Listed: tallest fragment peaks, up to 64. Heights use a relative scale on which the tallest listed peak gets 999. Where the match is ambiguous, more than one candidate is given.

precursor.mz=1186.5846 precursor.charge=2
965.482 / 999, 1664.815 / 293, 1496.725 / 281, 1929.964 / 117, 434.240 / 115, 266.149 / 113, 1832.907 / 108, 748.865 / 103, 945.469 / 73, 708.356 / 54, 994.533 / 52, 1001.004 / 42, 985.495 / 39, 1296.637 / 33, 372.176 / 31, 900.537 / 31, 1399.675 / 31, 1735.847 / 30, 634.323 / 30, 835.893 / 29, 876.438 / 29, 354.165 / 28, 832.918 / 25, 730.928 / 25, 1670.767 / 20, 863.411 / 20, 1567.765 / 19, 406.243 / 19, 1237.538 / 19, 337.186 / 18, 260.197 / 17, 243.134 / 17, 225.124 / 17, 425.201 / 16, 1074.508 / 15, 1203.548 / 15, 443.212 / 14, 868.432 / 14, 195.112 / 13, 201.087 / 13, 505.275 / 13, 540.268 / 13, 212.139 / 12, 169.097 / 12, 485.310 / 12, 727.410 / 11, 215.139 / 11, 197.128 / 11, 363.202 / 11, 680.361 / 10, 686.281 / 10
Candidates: {"EIEAPPAPAPPVEEPVDMNEIK": "confident, 99%"}
Theoretical neutral mass: 2371.1617 Da; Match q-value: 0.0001; Measured neutral mass: 2371.155 Da; Stretches of unproven order: E1-I2, P11-V12, P15-D17, M18-E20, I21-K22
Interpreted peaks:
y2	260.20
y5	634.32
y8	945.47
y9	1074.51
y10	1203.55
y12	1399.68
y13	1496.73
y13 2+	748.87
y14	1567.77
y15	1664.82
y15 2+	832.92
y16	1735.85
y16 2+	868.43
y17	1832.91
y18	1929.96
y18 2+	965.48
y19 2+	1001.00
b2	243.13
b3	372.18
b4	443.21
b5	540.27
b7	708.36
b9	876.44
b2-H2O	225.12
b3-H2O	354.17
b4-H2O	425.20
a2	215.14
a7	680.36
internal-AP	169.10
internal-PP	195.11
internal-PV	197.13
internal-EA	201.09
internal-APP	266.15
internal-APPA	337.19
internal-PPAP	363.20
internal-PPAPA	434.24
internal-PVDMNE	686.28

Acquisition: The sample was taken from Arabidopsis thaliana. Sample conditions: strain: PSB-D; material: cell suspension culture. Digest: trypsin. The measurements were made on Q Exactive.